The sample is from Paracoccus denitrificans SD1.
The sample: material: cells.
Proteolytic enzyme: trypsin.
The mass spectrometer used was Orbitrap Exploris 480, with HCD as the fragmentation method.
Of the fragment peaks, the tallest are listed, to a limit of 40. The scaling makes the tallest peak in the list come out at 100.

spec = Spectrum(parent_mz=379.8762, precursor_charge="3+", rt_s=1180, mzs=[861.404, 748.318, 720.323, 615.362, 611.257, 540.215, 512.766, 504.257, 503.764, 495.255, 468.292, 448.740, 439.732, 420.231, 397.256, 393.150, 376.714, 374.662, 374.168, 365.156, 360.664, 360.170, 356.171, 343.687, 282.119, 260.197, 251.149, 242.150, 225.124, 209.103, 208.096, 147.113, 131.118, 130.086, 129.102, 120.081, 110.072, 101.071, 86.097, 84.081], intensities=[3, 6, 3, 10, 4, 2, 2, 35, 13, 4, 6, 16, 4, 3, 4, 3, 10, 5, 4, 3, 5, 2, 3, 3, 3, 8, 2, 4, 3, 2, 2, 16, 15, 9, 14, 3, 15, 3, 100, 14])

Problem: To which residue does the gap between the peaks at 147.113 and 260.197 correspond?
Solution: The gap comes to 113.084. The residue that fits is leucine or isoleucine (L/I), residue mass 113.084.

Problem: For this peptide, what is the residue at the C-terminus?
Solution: Lysine, symbol K.

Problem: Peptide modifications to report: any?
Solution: The answer is no.

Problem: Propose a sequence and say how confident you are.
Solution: LQGSHFAHLK
ID confidence: confident

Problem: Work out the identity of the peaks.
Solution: 147.113: y1, 260.197: y2, 397.256: y3, 468.292: y4, 615.362: y5, 376.714: y6²⁺, 420.231: y7²⁺, 448.740: y8²⁺, 512.766: y9²⁺, 242.150: b2, 129.102: y1-H2O, 130.086: y1-NH3, 439.732: y8-H2O²⁺, 503.764: y9-H2O²⁺, 504.257: y9-NH3²⁺, 225.124: b2-NH3, 861.404: b8-NH3, 209.103: AH internal, 251.149: HL internal, 282.119: GSH internal, 356.171: HFA internal, 84.081: immonium K-NH3, 86.097: immonium L/I, 101.071: immonium Q, 110.072: immonium H, 120.081: immonium F